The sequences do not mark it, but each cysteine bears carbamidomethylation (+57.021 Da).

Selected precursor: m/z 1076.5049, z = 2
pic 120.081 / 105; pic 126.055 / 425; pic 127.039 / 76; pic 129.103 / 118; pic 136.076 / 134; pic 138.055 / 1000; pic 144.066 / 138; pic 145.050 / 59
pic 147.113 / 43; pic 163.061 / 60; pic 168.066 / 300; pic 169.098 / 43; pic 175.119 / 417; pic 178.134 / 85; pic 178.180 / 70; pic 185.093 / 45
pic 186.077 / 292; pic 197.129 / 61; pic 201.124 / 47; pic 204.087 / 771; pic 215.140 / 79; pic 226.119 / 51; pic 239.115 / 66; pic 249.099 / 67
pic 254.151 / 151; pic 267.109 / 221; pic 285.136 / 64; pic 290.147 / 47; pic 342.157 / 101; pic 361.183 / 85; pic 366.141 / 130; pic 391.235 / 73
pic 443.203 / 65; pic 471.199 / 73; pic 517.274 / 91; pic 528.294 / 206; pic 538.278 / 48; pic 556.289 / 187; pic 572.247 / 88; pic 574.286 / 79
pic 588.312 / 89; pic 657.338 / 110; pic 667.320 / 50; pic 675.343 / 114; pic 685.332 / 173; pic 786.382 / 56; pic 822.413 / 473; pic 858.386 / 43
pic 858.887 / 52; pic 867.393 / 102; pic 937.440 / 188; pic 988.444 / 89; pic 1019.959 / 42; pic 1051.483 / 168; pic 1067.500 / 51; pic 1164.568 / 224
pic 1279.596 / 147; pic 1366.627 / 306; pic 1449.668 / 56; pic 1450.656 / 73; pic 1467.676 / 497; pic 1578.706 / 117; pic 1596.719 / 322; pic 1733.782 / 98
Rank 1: LTGFHETSN[Deamidated]INDFSAGVAN[Deamidated]R [secure, 99%]
Calculated monoisotopic mass: 2150.9869 Da; Mass error: +3.9 ppm; Explained intensity: 58%; Cleavages seen: 17 of 19; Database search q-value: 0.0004; Neutral mass: 2150.995 Da; Stretches of unproven order: G3-F4, G16-V17
Explained peaks:
pic 120.081 / 105 <imm. F>; pic 126.055 / 425 <none>; pic 127.039 / 76 <none>; pic 129.103 / 118 <none>; pic 136.076 / 134 <none>; pic 138.055 / 1000 <none>; pic 144.066 / 138 <none>; pic 145.050 / 59 <none>
pic 147.113 / 43 <none>; pic 163.061 / 60 <none>; pic 168.066 / 300 <none>; pic 169.098 / 43 <none>; pic 175.119 / 417 <y1>; pic 178.134 / 85 <none>; pic 178.180 / 70 <none>; pic 185.093 / 45 <none>
pic 186.077 / 292 <none>; pic 197.129 / 61 <b2-H2O>; pic 201.124 / 47 <none>; pic 204.087 / 771 <none>; pic 215.140 / 79 <b2>; pic 226.119 / 51 <none>; pic 239.115 / 66 <internal-HE-CO>; pic 249.099 / 67 <internal-HE-H2O>
pic 254.151 / 151 <b3-H2O>; pic 267.109 / 221 <internal-HE>; pic 285.136 / 64 <internal-FH>; pic 290.147 / 47 <y2>; pic 342.157 / 101 <internal-GFH>; pic 361.183 / 85 <y3>; pic 366.141 / 130 <none>; pic 391.235 / 73 <none>
pic 443.203 / 65 <internal-TGFH>; pic 471.199 / 73 <internal-GFHE>; pic 517.274 / 91 <y5>; pic 528.294 / 206 <a5>; pic 538.278 / 48 <b5-H2O>; pic 556.289 / 187 <b5>; pic 572.247 / 88 <none>; pic 574.286 / 79 <none>
pic 588.312 / 89 <y6>; pic 657.338 / 110 <y7-H2O>; pic 667.320 / 50 <b6-H2O>; pic 675.343 / 114 <y7>; pic 685.332 / 173 <b6>; pic 786.382 / 56 <b7>; pic 822.413 / 473 <y8>; pic 858.386 / 43 <y16-H2O++>
pic 858.887 / 52 <y16-NH3++>; pic 867.393 / 102 <y16++>; pic 937.440 / 188 <y9>; pic 988.444 / 89 <b9>; pic 1019.959 / 42 <y19++>; pic 1051.483 / 168 <y10>; pic 1067.500 / 51 <p-H2O++>; pic 1164.568 / 224 <y11>
pic 1279.596 / 147 <y12>; pic 1366.627 / 306 <y13>; pic 1449.668 / 56 <y14-H2O>; pic 1450.656 / 73 <y14-NH3>; pic 1467.676 / 497 <y14>; pic 1578.706 / 117 <y15-H2O>; pic 1596.719 / 322 <y15>; pic 1733.782 / 98 <y16>

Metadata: Protein cleavage by trypsin. Tandem mass spectra were obtained on Orbitrap Fusion Lumos by means of HCD fragmentation.